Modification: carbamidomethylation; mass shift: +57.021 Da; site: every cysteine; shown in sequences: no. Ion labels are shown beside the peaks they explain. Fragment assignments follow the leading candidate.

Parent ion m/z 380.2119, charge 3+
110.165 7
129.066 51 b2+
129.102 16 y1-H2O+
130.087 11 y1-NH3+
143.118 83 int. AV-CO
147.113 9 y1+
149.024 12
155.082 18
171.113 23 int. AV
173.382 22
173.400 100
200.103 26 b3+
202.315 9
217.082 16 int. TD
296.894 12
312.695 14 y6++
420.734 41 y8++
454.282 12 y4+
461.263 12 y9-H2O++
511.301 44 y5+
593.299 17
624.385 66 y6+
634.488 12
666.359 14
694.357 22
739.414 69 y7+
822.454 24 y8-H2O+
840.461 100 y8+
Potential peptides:
1. GAAVTDLGHGIK [firm]
Modified residues: none | Calculated monoisotopic mass: 1137.6142 Da | Cleavages seen: 8 of 11 | Measured neutral mass: 1137.614 Da | Order not fixed by the main ion series: G1-A2, H9-I11

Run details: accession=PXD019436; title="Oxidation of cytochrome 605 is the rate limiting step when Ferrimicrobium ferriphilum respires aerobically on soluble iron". Source species: Ferrimicrobium acidiphilum DSM 19497. Experimental condition: run type: fraction series; strain: DSM 19497; material: cells; fraction: basic reverse phase fraction 06. Protease: trypsin. Fragmentation: HCD; instrument: Orbitrap Fusion.